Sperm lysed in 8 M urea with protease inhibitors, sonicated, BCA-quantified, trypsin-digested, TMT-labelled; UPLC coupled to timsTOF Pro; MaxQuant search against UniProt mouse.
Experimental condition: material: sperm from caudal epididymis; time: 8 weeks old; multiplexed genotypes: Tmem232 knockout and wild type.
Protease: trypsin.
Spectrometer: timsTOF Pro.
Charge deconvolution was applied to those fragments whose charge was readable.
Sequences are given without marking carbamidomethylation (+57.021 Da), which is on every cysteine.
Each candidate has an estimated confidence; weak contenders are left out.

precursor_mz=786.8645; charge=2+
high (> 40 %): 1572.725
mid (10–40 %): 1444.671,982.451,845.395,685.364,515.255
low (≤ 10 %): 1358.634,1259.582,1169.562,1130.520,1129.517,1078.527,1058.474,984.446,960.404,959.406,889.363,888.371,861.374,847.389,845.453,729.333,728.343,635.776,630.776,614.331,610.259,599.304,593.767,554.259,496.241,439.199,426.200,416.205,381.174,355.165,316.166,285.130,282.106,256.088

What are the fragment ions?
426.200 (b5-H2O), 515.255 (y4), 614.331 (y5), 685.364 (y6), 728.343 (b7), 845.395 (y7), 888.371 (b8), 959.406 (b9), 960.404 (b9 M+1), 982.451 (y8), 1058.474 (b10), 1129.517 (y9), 1444.671 (y12), 1572.725 (p)

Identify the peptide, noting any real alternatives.
1) GASVEFHCAVPNER: high